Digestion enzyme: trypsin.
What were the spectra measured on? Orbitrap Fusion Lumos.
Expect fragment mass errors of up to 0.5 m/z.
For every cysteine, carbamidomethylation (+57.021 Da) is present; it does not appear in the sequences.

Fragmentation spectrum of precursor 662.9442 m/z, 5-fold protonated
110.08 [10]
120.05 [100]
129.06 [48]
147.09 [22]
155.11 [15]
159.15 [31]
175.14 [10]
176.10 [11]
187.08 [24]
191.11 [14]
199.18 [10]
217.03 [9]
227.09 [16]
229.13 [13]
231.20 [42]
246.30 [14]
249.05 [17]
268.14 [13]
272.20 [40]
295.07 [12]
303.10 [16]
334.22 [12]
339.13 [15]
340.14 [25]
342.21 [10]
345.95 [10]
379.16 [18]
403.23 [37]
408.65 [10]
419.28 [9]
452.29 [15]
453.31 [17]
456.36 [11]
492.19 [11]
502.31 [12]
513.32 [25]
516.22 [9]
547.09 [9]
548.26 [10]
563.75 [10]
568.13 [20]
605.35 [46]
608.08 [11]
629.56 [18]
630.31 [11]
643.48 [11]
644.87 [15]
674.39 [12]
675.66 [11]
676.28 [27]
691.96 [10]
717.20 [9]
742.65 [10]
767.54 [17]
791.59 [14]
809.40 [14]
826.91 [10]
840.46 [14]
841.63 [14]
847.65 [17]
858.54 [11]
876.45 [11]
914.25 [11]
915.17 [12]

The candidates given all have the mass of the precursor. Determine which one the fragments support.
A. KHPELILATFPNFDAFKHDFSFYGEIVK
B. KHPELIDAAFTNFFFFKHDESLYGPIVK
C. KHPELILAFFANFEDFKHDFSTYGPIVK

Answer: B

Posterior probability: 0.99
Fragment ions: imm. H 110.08, imm. F 120.05, y1-H2O 129.06, y1 147.09, y2 246.30, y3-NH3 342.21, y4 456.36, b4 492.19, y5 513.32, b5 605.35, y11(2+) 629.56, y6 676.28, y14(2+) 840.46, y8-H2O 858.54, y8 876.45, y15(2+) 914.25